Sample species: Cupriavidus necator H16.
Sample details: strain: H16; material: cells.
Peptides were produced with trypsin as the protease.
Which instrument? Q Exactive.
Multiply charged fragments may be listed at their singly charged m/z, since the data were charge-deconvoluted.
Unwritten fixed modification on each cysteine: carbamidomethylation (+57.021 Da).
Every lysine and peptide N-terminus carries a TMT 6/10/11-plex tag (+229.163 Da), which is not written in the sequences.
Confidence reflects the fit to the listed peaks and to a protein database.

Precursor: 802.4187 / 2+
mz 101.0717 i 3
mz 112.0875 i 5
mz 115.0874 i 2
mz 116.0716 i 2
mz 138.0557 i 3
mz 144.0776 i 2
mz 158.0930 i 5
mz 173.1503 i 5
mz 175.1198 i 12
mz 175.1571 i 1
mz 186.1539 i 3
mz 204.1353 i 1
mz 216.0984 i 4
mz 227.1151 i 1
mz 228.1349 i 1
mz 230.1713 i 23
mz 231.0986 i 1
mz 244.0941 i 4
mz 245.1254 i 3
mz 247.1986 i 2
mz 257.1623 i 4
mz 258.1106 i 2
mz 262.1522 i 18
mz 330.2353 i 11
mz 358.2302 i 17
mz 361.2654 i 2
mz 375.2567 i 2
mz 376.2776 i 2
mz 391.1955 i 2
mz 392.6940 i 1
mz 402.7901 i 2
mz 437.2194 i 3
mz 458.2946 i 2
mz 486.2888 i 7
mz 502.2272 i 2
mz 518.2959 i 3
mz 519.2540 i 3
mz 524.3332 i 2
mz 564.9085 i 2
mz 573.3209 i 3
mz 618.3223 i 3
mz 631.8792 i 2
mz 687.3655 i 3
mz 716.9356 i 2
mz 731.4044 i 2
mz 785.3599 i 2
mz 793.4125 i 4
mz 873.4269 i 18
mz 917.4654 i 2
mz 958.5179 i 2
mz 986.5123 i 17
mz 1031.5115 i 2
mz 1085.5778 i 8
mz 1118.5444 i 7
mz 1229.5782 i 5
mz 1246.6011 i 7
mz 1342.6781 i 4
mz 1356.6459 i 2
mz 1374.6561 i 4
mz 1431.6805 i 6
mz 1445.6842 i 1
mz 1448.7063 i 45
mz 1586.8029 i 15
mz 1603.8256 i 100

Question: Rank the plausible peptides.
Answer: QQSNDALVQESR
Conf.: 99%

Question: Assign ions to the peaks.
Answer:
ion	m/z
imm(Q)	101.0717
imm(R-NH3)	112.0875
y1-NH3	158.0930
y1	175.1198
intact tag	230.1713
y2-NH3	245.1254
y2	262.1522
a1	330.2353
b1	358.2302
y3	391.1955
a2	458.2946
b2	486.2888
y4-NH3	502.2272
y4	519.2540
b3	573.3209
y5	618.3223
b4	687.3655
y6	731.4044
b5-NH3	785.3599
precursor-H2O^2	793.4125
b6	873.4269
y8	917.4654
a7	958.5179
b7	986.5123
y9	1031.5115
b8	1085.5778
y10	1118.5444
y11-NH3	1229.5782
y11	1246.6011
b10	1342.6781
precursor	1603.8256